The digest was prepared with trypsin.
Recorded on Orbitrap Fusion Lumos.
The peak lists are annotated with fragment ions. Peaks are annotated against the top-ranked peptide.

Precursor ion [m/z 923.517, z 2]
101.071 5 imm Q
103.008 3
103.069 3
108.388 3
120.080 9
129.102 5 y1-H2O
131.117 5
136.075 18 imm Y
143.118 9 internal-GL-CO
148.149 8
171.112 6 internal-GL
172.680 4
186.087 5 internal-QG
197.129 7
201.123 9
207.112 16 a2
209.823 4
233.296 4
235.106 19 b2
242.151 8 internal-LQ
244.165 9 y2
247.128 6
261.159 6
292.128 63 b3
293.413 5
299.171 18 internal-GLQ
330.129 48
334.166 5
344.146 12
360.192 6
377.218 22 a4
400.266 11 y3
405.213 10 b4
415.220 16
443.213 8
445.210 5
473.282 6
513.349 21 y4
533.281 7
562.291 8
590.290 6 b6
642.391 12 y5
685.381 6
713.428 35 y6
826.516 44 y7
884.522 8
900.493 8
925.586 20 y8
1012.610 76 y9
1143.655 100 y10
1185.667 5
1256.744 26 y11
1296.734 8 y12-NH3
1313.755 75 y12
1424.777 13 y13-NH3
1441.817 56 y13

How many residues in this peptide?
The peptide is 17 residues long.

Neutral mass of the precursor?
Multiplying (m/z − 1.00728) by 2 gives a neutral mass of 1845.019 Da.

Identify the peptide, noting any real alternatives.
YAGLQGLMSVLAEIRPK [firm]

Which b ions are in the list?
b2, b3, b4 and b6.

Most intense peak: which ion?
The signal at m/z 1143.655 is annotated y10: the last 10 residues (MSVLAEIRPK), charge 1+.